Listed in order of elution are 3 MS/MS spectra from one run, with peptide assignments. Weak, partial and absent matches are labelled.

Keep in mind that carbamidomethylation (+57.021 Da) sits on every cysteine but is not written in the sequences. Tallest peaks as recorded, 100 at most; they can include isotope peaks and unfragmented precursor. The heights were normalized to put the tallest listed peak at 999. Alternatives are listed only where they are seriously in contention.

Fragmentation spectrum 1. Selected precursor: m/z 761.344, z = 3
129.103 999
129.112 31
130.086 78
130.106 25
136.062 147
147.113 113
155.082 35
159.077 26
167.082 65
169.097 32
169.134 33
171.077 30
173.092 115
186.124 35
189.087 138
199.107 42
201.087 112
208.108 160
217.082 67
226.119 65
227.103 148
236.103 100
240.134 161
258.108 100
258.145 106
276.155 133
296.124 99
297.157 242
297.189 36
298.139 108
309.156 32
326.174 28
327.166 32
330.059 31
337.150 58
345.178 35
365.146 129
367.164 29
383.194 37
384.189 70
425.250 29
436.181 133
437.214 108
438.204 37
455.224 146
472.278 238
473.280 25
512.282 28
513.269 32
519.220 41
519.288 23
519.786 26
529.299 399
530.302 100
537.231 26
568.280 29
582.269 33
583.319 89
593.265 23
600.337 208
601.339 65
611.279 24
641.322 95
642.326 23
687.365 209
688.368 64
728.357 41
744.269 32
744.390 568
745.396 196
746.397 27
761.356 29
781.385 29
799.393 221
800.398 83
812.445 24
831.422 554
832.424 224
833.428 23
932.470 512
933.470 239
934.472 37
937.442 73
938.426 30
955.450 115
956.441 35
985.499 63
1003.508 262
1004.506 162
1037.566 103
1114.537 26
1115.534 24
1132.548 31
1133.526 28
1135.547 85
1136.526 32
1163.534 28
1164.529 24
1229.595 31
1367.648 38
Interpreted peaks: 129.103 y1-H2O, 130.086 y1-NH3, 130.106 y1-H2O M+1, 147.113 y1, 155.082 internal GP, 159.077 internal SA, 169.097 internal PA, 173.092 b3 2+, 189.087 a2, 199.107 internal PE-CO, 201.087 internal EA, 217.082 b2, 226.119 internal AGP, 227.103 internal PE, 258.145 y2-H2O, 276.155 y2, 297.157 internal PAQ, 298.139 internal PEA, 326.174 internal PVE, 327.166 b3-H2O, 345.178 b3, 383.194 internal GPVE, 384.189 internal PAQS, 425.250 internal KPAQ, 455.224 internal PAQSA, 472.278 y4, 473.280 y4 M+1, 513.269 b5, 529.299 y5, 530.302 y5 M+1, 600.337 y6, 601.339 y6 M+1, 641.322 b6, 642.326 b6 M+1, 687.365 y7, 688.368 y7 M+1, 728.357 b7, 744.390 y8, 745.396 y8 M+1, 746.397 y8 M+2, 781.385 b8-H2O, 799.393 b8, 800.398 b8 M+1, 831.422 y9, 832.424 y9 M+1, 833.428 y9 M+2, 932.470 y10, 933.470 y10 M+1, 934.472 y10 M+2, 955.450 b10-H3PO4, 985.499 y11-H2O, 1003.508 y11, 1004.506 y11 M+1, 1114.537 y12-H2O, 1115.534 y12-H2O M+1, 1132.548 y12, 1229.595 y13
Candidate sequences:
1) SEKPAQSASS(ph)PEATSGSAGPVEK	0.75
2) SEKPAQSAS(ph)SPEATSGSAGPVEK	0.25

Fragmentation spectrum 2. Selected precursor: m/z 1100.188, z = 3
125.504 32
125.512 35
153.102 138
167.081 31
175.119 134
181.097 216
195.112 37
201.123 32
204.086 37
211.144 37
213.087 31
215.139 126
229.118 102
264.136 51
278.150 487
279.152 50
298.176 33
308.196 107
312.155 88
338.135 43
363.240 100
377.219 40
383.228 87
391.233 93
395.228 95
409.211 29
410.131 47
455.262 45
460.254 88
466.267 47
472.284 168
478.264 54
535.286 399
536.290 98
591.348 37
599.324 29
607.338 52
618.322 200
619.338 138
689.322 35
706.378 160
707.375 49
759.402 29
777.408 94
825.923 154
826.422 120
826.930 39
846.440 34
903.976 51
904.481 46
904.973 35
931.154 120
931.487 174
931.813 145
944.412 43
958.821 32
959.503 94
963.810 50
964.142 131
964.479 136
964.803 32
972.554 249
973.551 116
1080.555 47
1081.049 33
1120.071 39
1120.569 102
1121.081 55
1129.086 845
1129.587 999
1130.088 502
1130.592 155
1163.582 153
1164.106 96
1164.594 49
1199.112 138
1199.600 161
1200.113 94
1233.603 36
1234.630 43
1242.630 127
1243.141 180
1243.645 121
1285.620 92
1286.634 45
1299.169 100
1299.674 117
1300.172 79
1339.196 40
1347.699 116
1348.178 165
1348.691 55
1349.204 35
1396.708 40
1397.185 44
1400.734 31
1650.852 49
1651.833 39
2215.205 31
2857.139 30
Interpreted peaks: 175.119 y1, 195.112 internal PP, 201.123 a2, 211.144 internal PL, 215.139 internal TL, 229.118 b2, 298.176 internal PLS, 308.196 internal PPL, 312.155 b3-H3PO4, 395.228 internal PPLS, 409.211 b4-H3PO4, 410.131 b3, 455.262 y4-NH3, 466.267 internal PPLSA, 472.284 y4, 478.264 y9-NH3 2+, 535.286 y10-H2O 2+, 619.338 b6-H3PO4, 706.378 b7-H3PO4, 707.375 b7-H3PO4 M+1, 777.408 y16 2+, 825.923 y17 2+, 826.422 y17 2+ M+1, 826.930 y17 2+ M+2, 903.976 y18 2+, 904.481 y18 2+ M+1, 944.412 b9-H3PO4, 959.503 y19-NH3 2+, 963.810 y28 3+, 964.142 y28 3+ M+1, 964.479 y28 3+ M+2, 972.554 y9, 973.551 y9 M+1, 1080.555 y21 2+, 1081.049 y21 2+ M+1, 1120.071 y22-H2O 2+, 1120.569 y22-NH3 2+, 1129.086 y22 2+, 1129.587 y22 2+ M+1, 1130.088 y22 2+ M+2, 1130.592 y22 2+ M+3, 1163.582 y23-H3PO4 2+, 1199.112 y24-H3PO4 2+, 1242.630 y25-H3PO4 2+, 1243.141 y25-H3PO4 2+ M+1, 1243.645 y25-H3PO4 2+ M+2, 1285.620 y13-NH3, 1286.634 y13-NH3 M+1, 1299.169 y26-H3PO4 2+, 1299.674 y26-H3PO4 2+ M+1, 1300.172 y26-H3PO4 2+ M+2, 1347.699 y27-H3PO4 2+, 1348.178 y26 2+, 1396.708 y27 2+, 1650.852 y17
Candidate sequences:
1) VET(ph)PPLSAS(ph)PPQQRPPGPGTGDSAQTLPSLR	0.99
Formula: C135H222N40O52P2
Calculated mass: 3297.5432 Da
Bonds covered: 12 of 30

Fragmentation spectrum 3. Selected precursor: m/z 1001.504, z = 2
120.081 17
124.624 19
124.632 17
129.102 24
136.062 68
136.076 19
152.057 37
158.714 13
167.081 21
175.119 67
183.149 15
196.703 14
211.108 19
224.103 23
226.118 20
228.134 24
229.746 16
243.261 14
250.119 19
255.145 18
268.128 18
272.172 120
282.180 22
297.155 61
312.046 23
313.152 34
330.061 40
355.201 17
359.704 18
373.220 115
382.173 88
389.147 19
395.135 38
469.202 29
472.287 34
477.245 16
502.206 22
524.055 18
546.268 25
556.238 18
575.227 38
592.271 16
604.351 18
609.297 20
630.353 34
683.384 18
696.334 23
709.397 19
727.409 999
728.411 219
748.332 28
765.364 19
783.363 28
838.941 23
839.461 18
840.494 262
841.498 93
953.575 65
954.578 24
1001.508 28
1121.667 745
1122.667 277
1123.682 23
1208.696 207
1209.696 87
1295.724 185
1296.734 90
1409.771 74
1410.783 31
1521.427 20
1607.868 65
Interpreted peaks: 175.119 y1, 211.108 b2-NH3, 228.134 b2, 255.145 y2-NH3, 272.172 y2, 282.180 internal PAL, 297.155 b3-H3PO4, 313.152 internal PTN, 373.220 y3, 395.135 b3, 472.287 y4, 575.227 b5-H2O, 609.297 b6-H3PO4, 630.353 y6, 696.334 b7-H3PO4, 709.397 y7-H2O, 727.409 y7, 728.411 y7 M+1, 783.363 b8-H3PO4, 840.494 y8, 841.498 y8 M+1, 953.575 y9, 954.578 y9 M+1, 1001.508 precursor 2+, 1121.667 y11, 1122.667 y11 M+1, 1208.696 y12, 1209.696 y12 M+1, 1295.724 y13, 1296.734 y13 M+1, 1409.771 y14, 1410.783 y14 M+1, 1607.868 y16
Candidate sequences:
1) LNS(ph)PTNSSPALLPSAVTPR	0.99
Formula: C83H141N24O31P
Calculated mass: 2000.9932 Da
Bonds covered: 14 of 18

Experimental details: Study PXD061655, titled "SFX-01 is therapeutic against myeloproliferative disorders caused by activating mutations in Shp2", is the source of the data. The sample analysed here came from Mus musculus. Digestion was done with trypsin. Acquired on Q Exactive.